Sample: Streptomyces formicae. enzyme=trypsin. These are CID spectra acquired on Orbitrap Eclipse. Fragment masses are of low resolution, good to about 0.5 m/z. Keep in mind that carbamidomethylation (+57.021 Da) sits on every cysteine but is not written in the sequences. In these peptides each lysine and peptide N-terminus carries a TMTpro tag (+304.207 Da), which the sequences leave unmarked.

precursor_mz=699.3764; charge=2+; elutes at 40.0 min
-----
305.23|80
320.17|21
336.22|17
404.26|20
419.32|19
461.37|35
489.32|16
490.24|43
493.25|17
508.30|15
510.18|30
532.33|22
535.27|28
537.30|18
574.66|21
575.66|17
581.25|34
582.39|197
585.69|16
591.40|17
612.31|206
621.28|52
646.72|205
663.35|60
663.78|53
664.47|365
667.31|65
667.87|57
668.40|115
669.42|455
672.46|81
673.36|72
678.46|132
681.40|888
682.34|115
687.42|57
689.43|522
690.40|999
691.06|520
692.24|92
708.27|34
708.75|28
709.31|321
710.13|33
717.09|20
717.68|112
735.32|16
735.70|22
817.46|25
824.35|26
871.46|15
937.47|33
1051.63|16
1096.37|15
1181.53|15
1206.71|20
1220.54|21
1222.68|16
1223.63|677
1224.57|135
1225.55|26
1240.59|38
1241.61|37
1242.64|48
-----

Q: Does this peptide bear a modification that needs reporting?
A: No modifications to list.

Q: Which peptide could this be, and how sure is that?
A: {"RIDQAYGDR": "confident, 99%"}

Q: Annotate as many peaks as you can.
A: 461.37: b1, 510.18: y4, 581.25: y5, 612.31: b8^2, 672.46: b3-17, 689.43: b3, 690.40: precursor-18^2, 709.31: y6, 710.13: y6+i, 817.46: b4, 824.35: y7, 937.47: y8, 1051.63: b6, 1206.71: b8-17, 1223.63: b8, 1224.57: b8+i

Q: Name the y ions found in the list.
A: y4, y5, y6, y7 and y8.

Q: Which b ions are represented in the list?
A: b1, b3, b4, b6 and b8.